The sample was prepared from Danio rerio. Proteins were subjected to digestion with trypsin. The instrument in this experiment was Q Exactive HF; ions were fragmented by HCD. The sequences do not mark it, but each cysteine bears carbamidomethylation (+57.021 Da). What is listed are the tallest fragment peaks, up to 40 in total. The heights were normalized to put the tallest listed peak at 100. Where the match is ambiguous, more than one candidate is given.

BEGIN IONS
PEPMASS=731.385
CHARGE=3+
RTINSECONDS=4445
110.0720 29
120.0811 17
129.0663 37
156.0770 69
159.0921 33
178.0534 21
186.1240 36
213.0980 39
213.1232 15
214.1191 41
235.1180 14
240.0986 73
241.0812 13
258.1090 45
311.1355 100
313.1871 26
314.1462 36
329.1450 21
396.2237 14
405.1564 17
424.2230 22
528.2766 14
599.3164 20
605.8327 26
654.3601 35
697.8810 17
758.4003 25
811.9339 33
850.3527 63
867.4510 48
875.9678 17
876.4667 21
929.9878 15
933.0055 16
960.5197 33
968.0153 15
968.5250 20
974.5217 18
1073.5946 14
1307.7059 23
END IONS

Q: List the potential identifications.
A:
1. EQALQEVSPHLFTIATLTGH | 99%

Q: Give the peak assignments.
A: 311.1355: b(3)-H2O, 240.0986: b(2)-H2O, 156.0770: y(1), 867.4510: y(16)-NH3^2, 258.1090: b(2), 214.1191: y(4)^2, 213.0980: y(2), 314.1462: y(3), 654.3601: y(12)^2, 811.9339: y(15)^2, 960.5197: y(9), 110.0720: imm H, 313.1871: int. QAL, 605.8327: y(11)^2, 1307.7059: y(12), 424.2230: b(4)-H2O, 329.1450: b(3), 876.4667: y(16)^2 isotope, 968.5250: y(18)^2 isotope, 599.3164: y(6), 875.9678: y(16)^2, 120.0811: imm F, 697.8810: y(13)^2, 968.0153: y(18)^2, 528.2766: y(5), 1073.5946: y(10), 235.1180: int. PH, 241.0812: b(2)-NH3

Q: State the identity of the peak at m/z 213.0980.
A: m/z 213.0980 = y(2); the last 2 residues (GH), charge 1+.

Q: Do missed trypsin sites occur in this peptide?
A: It has none.

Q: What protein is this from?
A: Uncharacterized protein LOC767682 (sb:cb283, Q08CQ0), residues 361 to 380 (not unique: other genes encoding it, 1).

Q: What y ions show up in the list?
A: y1, y2, y3, y4, y5, y6, y9, y10, y11, y12, y13, y15, y16 and y18.